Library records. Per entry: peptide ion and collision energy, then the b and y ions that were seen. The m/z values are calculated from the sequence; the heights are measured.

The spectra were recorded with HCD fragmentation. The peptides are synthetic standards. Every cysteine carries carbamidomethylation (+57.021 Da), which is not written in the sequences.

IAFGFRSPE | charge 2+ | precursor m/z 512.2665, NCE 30
148.060 50 y1
185.128 410 b2
245.113 400 y2
332.145 60 y3
332.197 20 b3
389.218 20 b4
390.214 10 b7²⁺
420.206 420 y7²⁺
455.725 20 y8²⁺
488.246 60 y4
635.315 210 y5
692.336 759 y6
779.420 200 b7
839.405 999 y7
910.442 340 y8

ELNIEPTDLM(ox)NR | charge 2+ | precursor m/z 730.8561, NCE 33
175.119 30 y1
243.134 200 b2
289.162 30 y2
357.177 589 b3
431.708 90 y7²⁺
436.197 40 y3
470.261 90 b4
549.281 120 y4
599.304 30 b5
664.308 40 y5
765.356 40 y6
862.409 999 y7
991.451 350 y8
1104.535 80 y9
1218.578 40 y10

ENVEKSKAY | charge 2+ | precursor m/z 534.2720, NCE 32
182.081 904 y1
244.093 999 b2
253.118 594 y2
343.161 162 b3
363.195 189 y6²⁺
412.729 351 y7²⁺
443.735 270 b8²⁺
468.245 607 y4
469.751 175 y8²⁺
596.340 635 y5
725.383 688 y6
824.451 472 y7
886.463 189 b8

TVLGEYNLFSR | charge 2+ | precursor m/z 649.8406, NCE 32
175.119 80 y1
201.123 999 b2
262.151 120 y2
314.207 70 b3
371.229 20 b4
409.219 210 y3
500.271 10 b5
522.303 100 y4
549.783 60 y9²⁺
636.346 210 y5
799.410 400 y6
928.452 170 y7
985.474 979 y8
1098.558 899 y9

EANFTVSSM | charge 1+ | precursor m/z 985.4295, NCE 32
150.058 111 y1
201.087 155 b2
237.090 166 y2
315.130 999 b3
324.122 166 y3
462.198 344 b4
563.246 278 b5
662.314 133 b6

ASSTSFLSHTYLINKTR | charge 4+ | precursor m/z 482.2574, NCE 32
159.076 410 b2
175.119 140 y1
202.634 10 y3²⁺
259.656 70 y4²⁺
276.167 150 y2
316.198 50 y5²⁺
372.740 50 y6²⁺
382.552 50 y9³⁺
404.262 170 y3
411.563 60 y10³⁺
449.258 110 y11³⁺
498.281 140 y12³⁺
504.795 160 y8²⁺
518.305 659 y4
527.291 260 y13³⁺
560.974 120 y14³⁺
573.325 340 y9²⁺
589.984 50 y15³⁺
616.841 699 y10²⁺
631.389 370 y5
673.383 699 y11²⁺
744.473 240 y6
746.917 569 y12²⁺
790.433 999 y13²⁺
840.957 210 y14²⁺
884.473 20 y15²⁺
907.536 270 y7
1008.584 280 y8
1145.643 50 y9
1232.675 70 y10